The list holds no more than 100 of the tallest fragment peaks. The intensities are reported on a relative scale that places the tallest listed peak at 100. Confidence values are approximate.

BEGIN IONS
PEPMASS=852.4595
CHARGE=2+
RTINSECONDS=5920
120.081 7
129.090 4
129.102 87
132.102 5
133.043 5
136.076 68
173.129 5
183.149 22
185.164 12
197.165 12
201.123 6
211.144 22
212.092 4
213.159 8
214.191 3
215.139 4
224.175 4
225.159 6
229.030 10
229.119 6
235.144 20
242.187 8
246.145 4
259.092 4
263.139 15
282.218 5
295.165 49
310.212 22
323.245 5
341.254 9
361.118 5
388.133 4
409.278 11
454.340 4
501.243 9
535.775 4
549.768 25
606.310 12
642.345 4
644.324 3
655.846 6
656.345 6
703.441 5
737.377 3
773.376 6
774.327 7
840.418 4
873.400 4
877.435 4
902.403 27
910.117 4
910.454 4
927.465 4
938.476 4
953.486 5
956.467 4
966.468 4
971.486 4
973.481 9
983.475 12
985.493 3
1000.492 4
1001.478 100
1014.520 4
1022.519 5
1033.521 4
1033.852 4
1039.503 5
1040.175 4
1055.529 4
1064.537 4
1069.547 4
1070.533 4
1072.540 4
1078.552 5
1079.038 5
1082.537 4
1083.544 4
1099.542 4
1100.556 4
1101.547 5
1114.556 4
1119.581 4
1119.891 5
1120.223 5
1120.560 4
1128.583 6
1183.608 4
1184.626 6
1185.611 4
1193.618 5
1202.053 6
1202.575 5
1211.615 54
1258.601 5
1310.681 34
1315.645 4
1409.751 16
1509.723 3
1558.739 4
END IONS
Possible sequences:
- KVASEEEEVPLVVYL (near certain, 99%)
PTMs: none; Calculated monoisotopic mass: 1702.9029 Da; Share of listed intensity explained: 56%; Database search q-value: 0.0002; From protein: Synaptopodin (SYNPO, Q8N3V7); Position in protein: 260-274; Species: Homo sapiens; Precursor neutral mass: 1702.904 Da; Order not fixed by the main ion series: K1-E6
What each peak is: y1 132.102, Imm-Y 136.076, LV-CO internal 185.164, EV-CO internal 201.123, b2-NH3 211.144, LV internal 213.159, EV internal 229.119, VY-CO internal 235.144, EE internal 259.092, VY internal 263.139, y2 295.165, VPL internal 310.212, EEE internal 388.133, VPLV internal 409.278, b9(2+) 501.243, b10(2+) 549.768, b11(2+) 606.310, b6 644.324, b12(2+) 655.846, b12(2+) M+1 656.345, y6 703.441, b8 902.403, a9 973.481, b9-H2O 983.475, b9 1001.478, b11 1211.615, b12 1310.681, b13 1409.751

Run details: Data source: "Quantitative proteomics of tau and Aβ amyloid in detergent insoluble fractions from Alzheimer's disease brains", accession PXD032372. The analysed material came from Homo sapiens. The sample: material: frontal cortex; clinical group: Alzheimer's disease. Protein cleavage by Lys-N. The instrument was Orbitrap Eclipse, and the fragmentation method was HCD.